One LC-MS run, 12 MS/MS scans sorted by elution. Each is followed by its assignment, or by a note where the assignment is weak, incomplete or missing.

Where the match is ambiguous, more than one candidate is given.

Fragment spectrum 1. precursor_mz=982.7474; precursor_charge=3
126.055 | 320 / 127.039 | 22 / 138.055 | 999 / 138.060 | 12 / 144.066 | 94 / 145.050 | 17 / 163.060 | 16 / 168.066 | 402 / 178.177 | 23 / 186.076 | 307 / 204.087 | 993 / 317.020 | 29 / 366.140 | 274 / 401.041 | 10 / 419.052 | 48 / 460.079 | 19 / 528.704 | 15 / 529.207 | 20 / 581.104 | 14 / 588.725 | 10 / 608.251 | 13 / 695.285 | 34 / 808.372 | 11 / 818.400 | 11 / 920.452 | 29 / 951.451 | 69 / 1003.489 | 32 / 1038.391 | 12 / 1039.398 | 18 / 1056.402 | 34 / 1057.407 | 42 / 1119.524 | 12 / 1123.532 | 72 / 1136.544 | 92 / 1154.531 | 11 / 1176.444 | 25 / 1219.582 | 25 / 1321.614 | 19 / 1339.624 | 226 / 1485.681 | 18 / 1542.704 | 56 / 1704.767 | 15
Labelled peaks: 138.055 (HexNAc fragment) | 144.066 (HexNAc fragment) | 168.066 (HexNAc-2H2O) | 186.076 (HexNAc-H2O) | 204.087 (HexNAc) | 366.140 (HexHexNAc) | 608.251 (y6) | 695.285 (y7) | 808.372 (y8) | 1136.544 (Y0) | 1339.624 (Y1) | 1485.681 (Y1+Fuc) | 1542.704 (Y2) | 1704.767 (Y3)
First choice: ITN(+1809.67)ISSDDSGK
Estimated confidence: fairly confident
Modified residues: an N-glycan of composition HexNAc5Hex4Fuc1 on N3
Bonds covered: 3 of 10

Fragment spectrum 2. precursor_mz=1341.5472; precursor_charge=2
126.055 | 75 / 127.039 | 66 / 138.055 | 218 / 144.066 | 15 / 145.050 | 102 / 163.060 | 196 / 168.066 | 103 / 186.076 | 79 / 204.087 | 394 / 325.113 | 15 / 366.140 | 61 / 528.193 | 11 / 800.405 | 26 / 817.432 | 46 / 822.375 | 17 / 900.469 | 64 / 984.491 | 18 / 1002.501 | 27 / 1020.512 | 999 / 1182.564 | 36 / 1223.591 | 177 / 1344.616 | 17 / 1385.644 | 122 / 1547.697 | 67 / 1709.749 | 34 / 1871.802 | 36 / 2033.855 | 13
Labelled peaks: nothing assigned
First choice: unassigned

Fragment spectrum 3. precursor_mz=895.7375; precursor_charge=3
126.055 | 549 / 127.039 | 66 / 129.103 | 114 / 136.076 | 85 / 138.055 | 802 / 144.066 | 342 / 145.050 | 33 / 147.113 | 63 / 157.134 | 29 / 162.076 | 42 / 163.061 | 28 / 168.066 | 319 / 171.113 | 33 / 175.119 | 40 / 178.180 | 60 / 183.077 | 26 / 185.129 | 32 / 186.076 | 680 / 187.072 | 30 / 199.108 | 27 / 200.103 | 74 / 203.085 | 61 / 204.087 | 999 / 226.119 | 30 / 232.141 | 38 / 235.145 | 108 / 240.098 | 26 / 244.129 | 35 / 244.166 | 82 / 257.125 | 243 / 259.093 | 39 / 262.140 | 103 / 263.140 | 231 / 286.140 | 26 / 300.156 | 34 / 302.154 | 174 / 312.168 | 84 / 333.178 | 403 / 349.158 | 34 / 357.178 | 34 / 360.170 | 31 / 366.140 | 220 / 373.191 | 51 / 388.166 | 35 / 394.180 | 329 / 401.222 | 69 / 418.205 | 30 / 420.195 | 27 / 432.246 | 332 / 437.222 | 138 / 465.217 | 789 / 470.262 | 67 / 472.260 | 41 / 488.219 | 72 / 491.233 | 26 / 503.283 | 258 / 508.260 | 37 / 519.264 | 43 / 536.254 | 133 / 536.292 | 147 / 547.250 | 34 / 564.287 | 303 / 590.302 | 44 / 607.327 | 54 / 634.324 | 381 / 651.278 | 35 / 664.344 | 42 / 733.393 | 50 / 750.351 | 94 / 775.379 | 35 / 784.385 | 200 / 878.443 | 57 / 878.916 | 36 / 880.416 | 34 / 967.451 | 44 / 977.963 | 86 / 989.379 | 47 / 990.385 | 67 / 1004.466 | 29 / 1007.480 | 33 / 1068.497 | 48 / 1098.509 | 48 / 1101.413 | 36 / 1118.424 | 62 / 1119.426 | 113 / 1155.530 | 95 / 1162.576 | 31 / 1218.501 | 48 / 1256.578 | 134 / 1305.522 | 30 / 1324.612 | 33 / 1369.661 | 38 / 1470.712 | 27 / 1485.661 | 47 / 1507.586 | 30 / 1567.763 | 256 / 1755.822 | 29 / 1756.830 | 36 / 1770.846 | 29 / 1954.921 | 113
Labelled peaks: 129.103 (y1-H2O) | 138.055 (HexNAc fragment) | 144.066 (HexNAc fragment) | 147.113 (y1) | 168.066 (HexNAc-2H2O) | 171.113 (PT-CO internal) | 183.077 (b2-NH3) | 186.076 (HexNAc-H2O) | 187.072 (EG internal) | 199.108 (PT internal) | 200.103 (b2) | 204.087 (HexNAc) | 240.098 (b3-NH3) | 244.166 (y2) | 257.125 (b3) | 360.170 (a4) | 366.140 (HexHexNAc) | 388.166 (b4) | 470.262 (y4) | 607.327 (y5) | 664.344 (y6) | 775.379 (y7-H2O) | 784.385 (y15++) | 880.416 (y8) | 967.451 (y9) | 977.963 (Y0++) | 1068.497 (y10) | 1155.530 (y11) | 1256.578 (y12) | 1369.661 (y13) | 1470.712 (y14) | 1485.661 (b15) | 1567.763 (y15) | 1755.822 (y17) | 1756.830 (y17 M+1) | 1954.921 (Y0)
First choice: AQGMPTLTSTSSEGHPEPK, carrying O-linked sugar of composition HexNAc2Hex2 (+730.264 Da) at an undetermined site
Estimated confidence: fairly confident

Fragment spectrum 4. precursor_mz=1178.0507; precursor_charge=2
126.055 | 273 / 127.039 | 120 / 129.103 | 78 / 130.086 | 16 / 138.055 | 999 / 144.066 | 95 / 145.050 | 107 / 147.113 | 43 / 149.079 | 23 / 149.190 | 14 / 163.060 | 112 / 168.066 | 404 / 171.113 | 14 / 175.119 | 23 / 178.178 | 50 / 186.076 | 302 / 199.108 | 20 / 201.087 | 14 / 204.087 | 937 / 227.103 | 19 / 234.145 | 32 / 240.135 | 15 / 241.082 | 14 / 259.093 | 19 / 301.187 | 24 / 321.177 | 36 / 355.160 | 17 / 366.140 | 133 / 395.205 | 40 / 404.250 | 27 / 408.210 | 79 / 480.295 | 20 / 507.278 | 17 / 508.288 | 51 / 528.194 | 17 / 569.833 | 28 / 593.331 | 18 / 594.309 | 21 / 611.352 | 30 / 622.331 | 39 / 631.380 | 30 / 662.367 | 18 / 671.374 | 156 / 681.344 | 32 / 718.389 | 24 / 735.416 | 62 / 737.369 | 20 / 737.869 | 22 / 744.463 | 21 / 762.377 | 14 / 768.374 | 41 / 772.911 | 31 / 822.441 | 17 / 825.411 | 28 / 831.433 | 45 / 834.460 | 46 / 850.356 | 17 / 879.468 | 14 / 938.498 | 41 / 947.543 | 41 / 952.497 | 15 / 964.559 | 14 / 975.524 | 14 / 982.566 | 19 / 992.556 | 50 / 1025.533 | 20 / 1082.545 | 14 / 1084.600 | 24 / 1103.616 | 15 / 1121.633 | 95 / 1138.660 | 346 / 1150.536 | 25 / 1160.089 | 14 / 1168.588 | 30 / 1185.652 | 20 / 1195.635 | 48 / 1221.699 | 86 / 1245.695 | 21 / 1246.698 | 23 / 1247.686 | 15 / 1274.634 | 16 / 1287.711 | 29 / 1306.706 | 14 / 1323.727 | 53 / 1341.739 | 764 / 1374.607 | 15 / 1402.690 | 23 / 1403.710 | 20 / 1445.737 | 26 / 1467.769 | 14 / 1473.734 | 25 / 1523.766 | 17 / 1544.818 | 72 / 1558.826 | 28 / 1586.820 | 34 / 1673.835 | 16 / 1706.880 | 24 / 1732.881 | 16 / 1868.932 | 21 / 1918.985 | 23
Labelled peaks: 129.103 (a2) | 130.086 (y1-NH3) | 138.055 (HexNAc fragment) | 144.066 (HexNAc fragment) | 147.113 (y1) | 168.066 (HexNAc-2H2O) | 171.113 (GL internal) | 186.076 (HexNAc-H2O) | 204.087 (HexNAc) | 240.135 (b3-H2O) | 366.140 (HexHexNAc) | 395.205 (b4) | 404.250 (y4) | 480.295 (a5) | 508.288 (b5) | 528.194 (Hex2HexNAc) | 569.833 (Y0++) | 622.331 (b6) | 631.380 (y6) | 671.374 (Y1++) | 718.389 (b7-NH3) | 735.416 (b7) | 744.463 (y7) | 772.911 (Y2++) | 822.441 (b8) | 879.468 (b9) | 964.559 (y9-H2O) | 975.524 (b10-NH3) | 982.566 (y9) | 992.556 (b10) | 1138.660 (Y0) | 1341.739 (Y1) | 1544.818 (Y2) | 1706.880 (Y3) | 1868.932 (Y4)
First choice: GVTHLN(+1216.42)ISGLK
Estimated confidence: fairly confident
Modified residues: an N-glycan of composition HexNAc2Hex5 on N6
Bonds covered: 8 of 10

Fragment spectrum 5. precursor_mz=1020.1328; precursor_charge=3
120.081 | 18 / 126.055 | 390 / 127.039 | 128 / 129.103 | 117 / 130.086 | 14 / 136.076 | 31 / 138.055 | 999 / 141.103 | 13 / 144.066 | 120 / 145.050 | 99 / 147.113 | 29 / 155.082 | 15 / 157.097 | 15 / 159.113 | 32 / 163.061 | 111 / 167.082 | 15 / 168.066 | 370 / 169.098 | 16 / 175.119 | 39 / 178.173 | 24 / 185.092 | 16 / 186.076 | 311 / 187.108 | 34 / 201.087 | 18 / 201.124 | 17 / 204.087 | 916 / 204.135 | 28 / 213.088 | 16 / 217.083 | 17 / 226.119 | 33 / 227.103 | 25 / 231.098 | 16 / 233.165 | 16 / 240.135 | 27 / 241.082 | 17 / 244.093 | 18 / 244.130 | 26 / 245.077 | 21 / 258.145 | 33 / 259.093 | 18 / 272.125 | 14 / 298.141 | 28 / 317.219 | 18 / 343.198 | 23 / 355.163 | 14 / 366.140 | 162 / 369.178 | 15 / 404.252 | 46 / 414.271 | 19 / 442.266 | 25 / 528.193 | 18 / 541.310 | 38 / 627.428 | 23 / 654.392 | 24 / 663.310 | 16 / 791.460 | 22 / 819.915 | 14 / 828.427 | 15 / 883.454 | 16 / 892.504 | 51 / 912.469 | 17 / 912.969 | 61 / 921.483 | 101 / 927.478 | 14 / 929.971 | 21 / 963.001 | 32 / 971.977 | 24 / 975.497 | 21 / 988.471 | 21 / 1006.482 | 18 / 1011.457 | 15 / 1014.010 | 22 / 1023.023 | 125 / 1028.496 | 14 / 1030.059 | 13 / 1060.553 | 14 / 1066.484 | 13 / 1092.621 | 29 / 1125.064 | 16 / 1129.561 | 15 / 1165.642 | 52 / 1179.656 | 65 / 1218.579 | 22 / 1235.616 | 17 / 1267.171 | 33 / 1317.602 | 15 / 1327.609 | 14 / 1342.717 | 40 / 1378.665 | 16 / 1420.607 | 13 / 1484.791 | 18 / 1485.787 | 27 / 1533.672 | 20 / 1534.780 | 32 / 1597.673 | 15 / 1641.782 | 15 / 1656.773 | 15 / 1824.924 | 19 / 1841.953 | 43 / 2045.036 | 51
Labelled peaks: 129.103 (y1-H2O) | 130.086 (y1-NH3) | 136.076 (immonium Y) | 138.055 (HexNAc fragment) | 144.066 (HexNAc fragment) | 147.113 (y1) | 159.113 (y3++) | 168.066 (HexNAc-2H2O) | 169.098 (b2-H2O) | 186.076 (HexNAc-H2O) | 187.108 (b2) | 201.124 (SI internal) | 204.087 (HexNAc) | 204.135 (y2) | 240.135 (b3-H2O) | 258.145 (b3) | 317.219 (y3) | 366.140 (HexHexNAc) | 369.178 (b4-NH3) | 404.252 (y4) | 528.193 (Hex2HexNAc) | 541.310 (y5) | 654.392 (y6) | 663.310 (b6) | 791.460 (y7) | 819.915 (b15++) | 828.427 (y15++) | 892.504 (y8) | 921.483 (Y0++) | 1023.023 (Y1++) | 1092.621 (y10) | 1179.656 (y11) | 1342.717 (y12) | 1841.953 (Y0) | 2045.036 (Y1)
First choice: SVAQN(+1216.42)YSSITHLHSIGK
Estimated confidence: fairly confident
Modified residues: an N-glycan of composition HexNAc2Hex5 on N5
Bonds covered: 13 of 16

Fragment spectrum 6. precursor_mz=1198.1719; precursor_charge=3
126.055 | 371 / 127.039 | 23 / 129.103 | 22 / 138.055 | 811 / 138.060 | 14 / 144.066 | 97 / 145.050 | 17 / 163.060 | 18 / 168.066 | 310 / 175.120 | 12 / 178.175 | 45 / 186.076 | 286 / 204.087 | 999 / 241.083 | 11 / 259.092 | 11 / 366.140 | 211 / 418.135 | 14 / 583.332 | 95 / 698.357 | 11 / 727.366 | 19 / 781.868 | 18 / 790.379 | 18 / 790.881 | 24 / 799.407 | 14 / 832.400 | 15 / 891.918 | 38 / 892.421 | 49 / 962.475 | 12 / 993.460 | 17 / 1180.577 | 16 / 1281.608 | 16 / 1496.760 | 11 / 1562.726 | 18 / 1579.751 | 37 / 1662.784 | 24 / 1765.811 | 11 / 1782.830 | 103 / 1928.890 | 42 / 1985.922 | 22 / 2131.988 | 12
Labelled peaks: 138.055 (HexNAc fragment) | 144.066 (HexNAc fragment) | 168.066 (HexNAc-2H2O) | 175.120 (y1) | 186.076 (HexNAc-H2O) | 204.087 (HexNAc) | 366.140 (HexHexNAc) | 583.332 (y5) | 698.357 (y6) | 790.379 (Y0++) | 790.881 (Y0++ M+1) | 799.407 (y7) | 891.918 (Y1++) | 892.421 (Y1++ M+1) | 962.475 (y8) | 993.460 (Y2++) | 1579.751 (Y0) | 1782.830 (Y1) | 1928.890 (Y1+Fuc) | 1985.922 (Y2) | 2131.988 (Y2+Fuc)
First choice: IQDFN(+2012.75)YTDHTLGR
Estimated confidence: fairly confident
Modified residues: an N-glycan of composition HexNAc6Hex4Fuc1 on N5
Bonds covered: 5 of 12

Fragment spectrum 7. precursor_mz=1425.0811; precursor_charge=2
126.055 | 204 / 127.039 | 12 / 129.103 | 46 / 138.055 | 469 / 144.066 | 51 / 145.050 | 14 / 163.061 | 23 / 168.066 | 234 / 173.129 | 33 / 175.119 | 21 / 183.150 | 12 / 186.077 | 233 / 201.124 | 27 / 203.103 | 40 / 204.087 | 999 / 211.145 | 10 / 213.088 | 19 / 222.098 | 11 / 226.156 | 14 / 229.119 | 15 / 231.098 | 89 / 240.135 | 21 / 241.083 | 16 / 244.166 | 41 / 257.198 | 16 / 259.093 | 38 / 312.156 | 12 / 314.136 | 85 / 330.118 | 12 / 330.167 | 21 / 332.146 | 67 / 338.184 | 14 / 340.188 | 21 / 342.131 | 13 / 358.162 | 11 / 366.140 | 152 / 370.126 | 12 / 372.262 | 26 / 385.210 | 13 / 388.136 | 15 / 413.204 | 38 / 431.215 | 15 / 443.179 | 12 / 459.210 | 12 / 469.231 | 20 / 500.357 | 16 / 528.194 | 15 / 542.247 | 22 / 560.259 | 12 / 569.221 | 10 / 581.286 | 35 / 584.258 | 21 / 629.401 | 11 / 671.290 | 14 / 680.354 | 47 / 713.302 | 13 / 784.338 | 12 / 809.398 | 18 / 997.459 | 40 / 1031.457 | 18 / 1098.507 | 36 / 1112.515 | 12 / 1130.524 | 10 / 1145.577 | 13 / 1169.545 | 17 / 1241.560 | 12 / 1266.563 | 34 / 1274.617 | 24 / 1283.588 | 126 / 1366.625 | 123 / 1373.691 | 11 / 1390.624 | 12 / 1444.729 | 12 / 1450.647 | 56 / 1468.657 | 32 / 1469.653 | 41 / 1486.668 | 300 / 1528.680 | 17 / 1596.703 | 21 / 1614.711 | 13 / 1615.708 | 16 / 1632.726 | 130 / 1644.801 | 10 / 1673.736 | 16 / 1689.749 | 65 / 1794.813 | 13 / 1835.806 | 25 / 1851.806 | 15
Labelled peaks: 138.055 (HexNAc fragment) | 144.066 (HexNAc fragment) | 168.066 (HexNAc-2H2O) | 175.119 (y1) | 186.077 (HexNAc-H2O) | 201.124 (EV-CO internal) | 204.087 (HexNAc) | 229.119 (EV internal) | 338.184 (y2) | 366.140 (HexHexNAc) | 528.194 (Hex2HexNAc) | 581.286 (y4) | 680.354 (y5) | 809.398 (y6) | 997.459 (y8) | 1098.507 (y9) | 1169.545 (y10) | 1283.588 (Y0) | 1486.668 (Y1) | 1632.726 (Y1+Fuc) | 1689.749 (Y2) | 1835.806 (Y2+Fuc) | 1851.806 (Y3)
First choice: N(+1565.56)ATGMEVGWYR
Estimated confidence: fairly confident
Modified residues: an N-glycan of composition HexNAc3Hex5Fuc1 on N1
Bonds covered: 8 of 10

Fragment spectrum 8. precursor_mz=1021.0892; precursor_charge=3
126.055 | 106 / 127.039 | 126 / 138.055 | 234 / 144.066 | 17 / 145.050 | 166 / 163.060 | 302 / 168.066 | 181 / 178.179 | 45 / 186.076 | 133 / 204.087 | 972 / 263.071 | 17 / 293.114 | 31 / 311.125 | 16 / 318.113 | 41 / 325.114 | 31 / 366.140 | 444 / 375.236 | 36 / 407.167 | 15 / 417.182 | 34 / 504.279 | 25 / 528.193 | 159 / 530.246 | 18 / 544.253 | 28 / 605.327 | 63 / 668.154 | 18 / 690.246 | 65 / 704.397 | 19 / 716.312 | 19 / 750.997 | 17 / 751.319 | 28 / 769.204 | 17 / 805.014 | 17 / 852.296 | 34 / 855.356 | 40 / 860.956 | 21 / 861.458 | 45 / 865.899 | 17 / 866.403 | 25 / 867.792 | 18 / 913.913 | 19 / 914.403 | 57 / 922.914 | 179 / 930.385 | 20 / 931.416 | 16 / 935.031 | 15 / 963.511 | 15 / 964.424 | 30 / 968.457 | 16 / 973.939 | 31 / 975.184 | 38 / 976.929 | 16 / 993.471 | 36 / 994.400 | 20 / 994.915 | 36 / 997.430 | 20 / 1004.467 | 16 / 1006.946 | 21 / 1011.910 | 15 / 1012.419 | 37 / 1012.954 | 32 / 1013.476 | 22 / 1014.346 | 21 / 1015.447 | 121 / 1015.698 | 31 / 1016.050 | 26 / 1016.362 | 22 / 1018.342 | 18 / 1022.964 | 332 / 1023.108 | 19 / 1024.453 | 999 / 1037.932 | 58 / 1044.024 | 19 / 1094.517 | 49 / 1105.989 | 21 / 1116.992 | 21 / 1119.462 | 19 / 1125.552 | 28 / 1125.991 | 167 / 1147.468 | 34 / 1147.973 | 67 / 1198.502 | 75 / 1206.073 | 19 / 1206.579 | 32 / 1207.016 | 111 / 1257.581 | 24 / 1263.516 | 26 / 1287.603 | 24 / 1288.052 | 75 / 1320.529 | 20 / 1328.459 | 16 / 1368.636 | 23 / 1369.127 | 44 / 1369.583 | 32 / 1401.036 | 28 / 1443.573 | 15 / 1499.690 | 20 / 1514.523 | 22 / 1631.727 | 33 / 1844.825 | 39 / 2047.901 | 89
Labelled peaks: 138.055 (HexNAc fragment) | 144.066 (HexNAc fragment) | 168.066 (HexNAc-2H2O) | 186.076 (HexNAc-H2O) | 204.087 (HexNAc) | 318.113 (b3) | 366.140 (HexHexNAc) | 375.236 (y3) | 417.182 (b4) | 504.279 (y4) | 528.193 (Hex2HexNAc) | 605.327 (y5) | 704.397 (y6) | 750.997 (Y2+++) | 805.014 (Y3+++) | 922.914 (Y0++) | 993.471 (y8) | 1024.453 (Y1++) | 1094.517 (y9) | 1125.991 (Y2++) | 1207.016 (Y3++) | 1257.581 (y10) | 1288.052 (Y4++) | 1844.825 (Y0) | 2047.901 (Y1)
First choice: DAMVGN(+1216.42)YTC(+57.02)EVTELSR
Estimated confidence: fairly confident
Modified residues: an N-glycan of composition HexNAc2Hex5 on N6 and carbamidomethylation on C9
Bonds covered: 9 of 15

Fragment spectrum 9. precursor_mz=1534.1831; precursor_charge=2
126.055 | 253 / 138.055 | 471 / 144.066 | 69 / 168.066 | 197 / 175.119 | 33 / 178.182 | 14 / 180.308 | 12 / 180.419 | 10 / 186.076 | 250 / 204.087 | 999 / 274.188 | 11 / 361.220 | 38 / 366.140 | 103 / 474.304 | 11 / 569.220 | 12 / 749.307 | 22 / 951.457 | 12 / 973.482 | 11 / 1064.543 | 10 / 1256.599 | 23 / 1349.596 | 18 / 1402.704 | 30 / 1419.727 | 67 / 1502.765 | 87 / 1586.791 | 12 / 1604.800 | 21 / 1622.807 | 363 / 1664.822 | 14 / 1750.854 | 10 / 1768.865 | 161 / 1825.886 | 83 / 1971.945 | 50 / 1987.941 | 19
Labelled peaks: 138.055 (HexNAc fragment) | 144.066 (HexNAc fragment) | 168.066 (HexNAc-2H2O) | 175.119 (y1) | 186.076 (HexNAc-H2O) | 204.087 (HexNAc) | 274.188 (y2) | 361.220 (y3) | 366.140 (HexHexNAc) | 474.304 (y4) | 1419.727 (Y0) | 1622.807 (Y1) | 1768.865 (Y1+Fuc) | 1825.886 (Y2) | 1971.945 (Y2+Fuc) | 1987.941 (Y3)
First choice: GETASLLC(+57.02)N(+1647.61)ISVR
Estimated confidence: fairly confident
Modified residues: carbamidomethylation on C8 and an N-glycan of composition HexNAc5Hex3Fuc1 on N9
Bonds covered: 4 of 12

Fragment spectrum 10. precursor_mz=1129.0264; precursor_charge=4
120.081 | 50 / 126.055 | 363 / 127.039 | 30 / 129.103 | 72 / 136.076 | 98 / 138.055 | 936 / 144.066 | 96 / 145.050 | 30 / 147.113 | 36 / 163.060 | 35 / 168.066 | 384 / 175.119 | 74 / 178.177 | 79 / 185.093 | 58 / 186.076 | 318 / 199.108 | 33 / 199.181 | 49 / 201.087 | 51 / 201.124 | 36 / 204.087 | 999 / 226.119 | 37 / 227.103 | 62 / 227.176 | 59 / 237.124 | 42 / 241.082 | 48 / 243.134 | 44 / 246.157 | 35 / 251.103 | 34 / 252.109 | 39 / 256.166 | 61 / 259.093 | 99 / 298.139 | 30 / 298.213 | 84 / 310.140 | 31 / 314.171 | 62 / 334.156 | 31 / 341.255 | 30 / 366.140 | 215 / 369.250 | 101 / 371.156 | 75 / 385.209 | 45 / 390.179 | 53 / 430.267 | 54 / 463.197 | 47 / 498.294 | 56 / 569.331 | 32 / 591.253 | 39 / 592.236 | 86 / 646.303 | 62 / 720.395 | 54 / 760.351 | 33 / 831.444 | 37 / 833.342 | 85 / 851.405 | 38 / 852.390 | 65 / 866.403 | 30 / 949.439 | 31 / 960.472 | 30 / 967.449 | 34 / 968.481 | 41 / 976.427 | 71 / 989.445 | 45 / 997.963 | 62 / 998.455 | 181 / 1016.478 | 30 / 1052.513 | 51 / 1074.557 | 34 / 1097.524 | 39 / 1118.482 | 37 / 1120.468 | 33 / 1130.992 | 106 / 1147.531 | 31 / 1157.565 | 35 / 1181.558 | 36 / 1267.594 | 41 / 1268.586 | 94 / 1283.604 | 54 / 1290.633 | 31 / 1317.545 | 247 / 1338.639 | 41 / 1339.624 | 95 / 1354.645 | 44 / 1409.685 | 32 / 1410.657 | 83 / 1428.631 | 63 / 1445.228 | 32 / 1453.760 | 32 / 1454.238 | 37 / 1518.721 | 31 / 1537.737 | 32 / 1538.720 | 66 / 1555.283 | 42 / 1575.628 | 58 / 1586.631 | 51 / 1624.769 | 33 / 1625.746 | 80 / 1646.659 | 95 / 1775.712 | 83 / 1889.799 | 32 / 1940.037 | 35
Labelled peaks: nothing assigned
First choice: unassigned

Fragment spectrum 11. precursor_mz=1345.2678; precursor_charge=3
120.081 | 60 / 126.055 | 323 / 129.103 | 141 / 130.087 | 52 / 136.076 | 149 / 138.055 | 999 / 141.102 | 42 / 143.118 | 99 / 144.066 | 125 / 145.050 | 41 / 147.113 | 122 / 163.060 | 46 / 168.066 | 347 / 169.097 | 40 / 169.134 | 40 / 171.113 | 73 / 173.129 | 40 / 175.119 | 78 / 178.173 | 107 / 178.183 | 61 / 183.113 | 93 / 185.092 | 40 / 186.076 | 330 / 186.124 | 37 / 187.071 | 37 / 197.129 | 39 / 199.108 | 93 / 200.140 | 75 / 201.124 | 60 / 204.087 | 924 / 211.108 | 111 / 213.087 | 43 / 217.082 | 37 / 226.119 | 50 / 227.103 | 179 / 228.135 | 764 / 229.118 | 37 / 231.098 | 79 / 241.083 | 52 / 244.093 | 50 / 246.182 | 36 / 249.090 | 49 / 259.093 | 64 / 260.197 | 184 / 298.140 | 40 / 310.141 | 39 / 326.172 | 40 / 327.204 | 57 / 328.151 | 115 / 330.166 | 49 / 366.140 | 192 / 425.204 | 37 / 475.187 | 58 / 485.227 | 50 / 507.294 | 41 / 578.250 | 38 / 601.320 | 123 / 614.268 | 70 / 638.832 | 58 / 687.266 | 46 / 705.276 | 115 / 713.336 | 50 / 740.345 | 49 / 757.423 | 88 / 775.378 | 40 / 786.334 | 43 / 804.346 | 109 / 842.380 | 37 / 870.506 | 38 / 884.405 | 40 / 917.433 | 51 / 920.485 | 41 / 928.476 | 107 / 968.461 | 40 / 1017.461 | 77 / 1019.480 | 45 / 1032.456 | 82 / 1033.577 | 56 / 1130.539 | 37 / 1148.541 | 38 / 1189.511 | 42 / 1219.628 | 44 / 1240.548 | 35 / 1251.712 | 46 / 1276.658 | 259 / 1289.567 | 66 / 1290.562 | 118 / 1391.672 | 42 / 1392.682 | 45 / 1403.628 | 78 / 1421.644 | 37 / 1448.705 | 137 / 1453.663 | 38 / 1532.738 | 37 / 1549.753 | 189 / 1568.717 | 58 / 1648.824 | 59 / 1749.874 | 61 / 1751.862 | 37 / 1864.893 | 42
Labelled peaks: nothing assigned
First choice: no reliable match

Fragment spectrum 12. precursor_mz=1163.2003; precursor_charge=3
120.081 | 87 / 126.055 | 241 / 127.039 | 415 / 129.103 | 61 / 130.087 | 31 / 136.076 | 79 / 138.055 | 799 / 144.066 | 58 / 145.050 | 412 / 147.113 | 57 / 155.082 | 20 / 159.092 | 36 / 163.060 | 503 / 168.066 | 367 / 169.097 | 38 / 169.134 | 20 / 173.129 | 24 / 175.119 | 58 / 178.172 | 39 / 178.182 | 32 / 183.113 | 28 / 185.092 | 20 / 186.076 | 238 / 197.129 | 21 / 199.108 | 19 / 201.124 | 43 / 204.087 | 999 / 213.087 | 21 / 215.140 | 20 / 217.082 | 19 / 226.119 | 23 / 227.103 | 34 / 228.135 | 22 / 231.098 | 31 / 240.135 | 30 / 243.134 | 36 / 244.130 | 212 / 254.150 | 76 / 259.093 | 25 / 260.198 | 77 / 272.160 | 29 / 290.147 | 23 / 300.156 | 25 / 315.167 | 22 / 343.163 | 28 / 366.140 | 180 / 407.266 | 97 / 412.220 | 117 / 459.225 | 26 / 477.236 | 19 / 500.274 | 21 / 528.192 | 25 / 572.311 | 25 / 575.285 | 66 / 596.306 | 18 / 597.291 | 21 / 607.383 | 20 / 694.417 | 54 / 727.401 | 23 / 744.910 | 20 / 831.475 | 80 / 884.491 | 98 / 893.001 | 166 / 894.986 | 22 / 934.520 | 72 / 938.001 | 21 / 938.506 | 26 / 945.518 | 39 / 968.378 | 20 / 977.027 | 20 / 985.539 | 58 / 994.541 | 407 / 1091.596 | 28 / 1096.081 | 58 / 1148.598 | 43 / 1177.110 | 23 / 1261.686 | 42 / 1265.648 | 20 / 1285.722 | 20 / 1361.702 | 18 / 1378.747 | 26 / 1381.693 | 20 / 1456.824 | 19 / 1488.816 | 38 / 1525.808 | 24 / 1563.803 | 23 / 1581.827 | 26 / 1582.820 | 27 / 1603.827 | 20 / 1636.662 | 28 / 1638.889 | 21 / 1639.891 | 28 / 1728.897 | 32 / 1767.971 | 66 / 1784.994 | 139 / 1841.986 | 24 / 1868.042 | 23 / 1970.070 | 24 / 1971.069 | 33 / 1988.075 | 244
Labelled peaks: 120.081 (immonium F) | 129.103 (y1-H2O) | 130.087 (y1-NH3) | 138.055 (HexNAc fragment) | 144.066 (HexNAc fragment) | 147.113 (y1) | 168.066 (HexNAc-2H2O) | 173.129 (a2) | 183.113 (b2-H2O) | 186.076 (HexNAc-H2O) | 201.124 (b2) | 204.087 (HexNAc) | 228.135 (NL internal) | 254.150 (b3-H2O) | 260.198 (y2) | 272.160 (b3) | 300.156 (ALD internal) | 343.163 (LDN internal) | 366.140 (HexHexNAc) | 407.266 (y3) | 500.274 (b5) | 528.192 (Hex2HexNAc) | 596.306 (b6-H2O) | 597.291 (b6-NH3) | 607.383 (y5) | 694.417 (y6) | 727.401 (b7) | 831.475 (y7) | 893.001 (Y0++) | 945.518 (y8) | 994.541 (Y1++) | 1091.596 (b10) | 1096.081 (Y2++) | 1177.110 (Y3++) | 1265.648 (b12) | 1285.722 (y11) | 1361.702 (b13-NH3) | 1378.747 (b13) | 1525.808 (b14) | 1638.889 (b15) | 1639.891 (b15 M+1) | 1784.994 (Y0) | 1988.075 (Y1)
First choice: LSALDNLLN(+1702.58)HSSIFLK
Estimated confidence: fairly confident
Modified residues: an N-glycan of composition HexNAc2Hex8 on N9
Bonds covered: 12 of 15

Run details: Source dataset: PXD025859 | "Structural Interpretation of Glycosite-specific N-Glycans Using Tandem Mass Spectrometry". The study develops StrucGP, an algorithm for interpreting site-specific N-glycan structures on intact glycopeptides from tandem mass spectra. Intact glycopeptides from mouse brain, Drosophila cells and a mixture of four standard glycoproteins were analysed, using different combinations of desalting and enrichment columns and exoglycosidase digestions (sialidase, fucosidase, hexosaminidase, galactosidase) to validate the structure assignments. Proteins reduced (DTT), alkylated (iodoacetamide), trypsin digested twice, desalted on C18/HLB; intact glycopeptides enriched by Oasis MAX and/or ZIC-HILIC in different orders; some treated with exoglycosidases; LC-MS/MS on Orbitrap Fusion Lumos with stepped collision energy. The sample: organism: Mus musculus; material: brain; treatment: sialidase. Proteins were subjected to digestion with trypsin. Tandem mass spectra were obtained on Orbitrap Fusion Lumos by means of HCD fragmentation.